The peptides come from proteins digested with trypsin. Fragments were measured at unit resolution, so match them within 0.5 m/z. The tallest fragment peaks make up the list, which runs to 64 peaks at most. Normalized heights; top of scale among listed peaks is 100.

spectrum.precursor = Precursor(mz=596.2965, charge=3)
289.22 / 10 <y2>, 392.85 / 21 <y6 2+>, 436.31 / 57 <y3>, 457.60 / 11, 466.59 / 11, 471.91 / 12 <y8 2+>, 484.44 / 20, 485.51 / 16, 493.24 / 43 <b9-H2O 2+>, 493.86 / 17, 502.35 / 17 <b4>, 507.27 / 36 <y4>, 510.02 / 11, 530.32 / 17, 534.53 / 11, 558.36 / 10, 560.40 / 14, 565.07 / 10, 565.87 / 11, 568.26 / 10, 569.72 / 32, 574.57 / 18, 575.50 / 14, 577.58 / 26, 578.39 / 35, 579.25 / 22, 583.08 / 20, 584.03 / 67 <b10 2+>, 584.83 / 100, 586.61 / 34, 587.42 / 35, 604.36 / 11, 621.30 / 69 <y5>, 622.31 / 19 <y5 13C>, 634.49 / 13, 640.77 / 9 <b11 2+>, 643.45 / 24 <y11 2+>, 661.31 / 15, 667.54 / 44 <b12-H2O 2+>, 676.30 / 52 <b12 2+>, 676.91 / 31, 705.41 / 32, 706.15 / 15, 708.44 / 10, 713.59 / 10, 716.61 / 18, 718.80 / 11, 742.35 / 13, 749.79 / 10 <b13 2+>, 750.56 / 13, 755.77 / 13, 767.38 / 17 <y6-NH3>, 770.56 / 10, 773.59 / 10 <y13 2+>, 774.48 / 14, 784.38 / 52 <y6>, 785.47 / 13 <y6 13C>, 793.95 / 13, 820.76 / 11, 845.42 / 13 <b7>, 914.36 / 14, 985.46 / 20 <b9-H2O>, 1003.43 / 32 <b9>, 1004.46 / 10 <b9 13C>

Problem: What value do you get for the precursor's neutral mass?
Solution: M = (m/z − 1.00728) × 3 = 1785.868 Da.

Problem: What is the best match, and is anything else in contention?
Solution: QILFDLDSAYNAFNR, probability 99%

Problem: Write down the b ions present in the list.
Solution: b4, b7, b9, b10, b11, b12 and b13.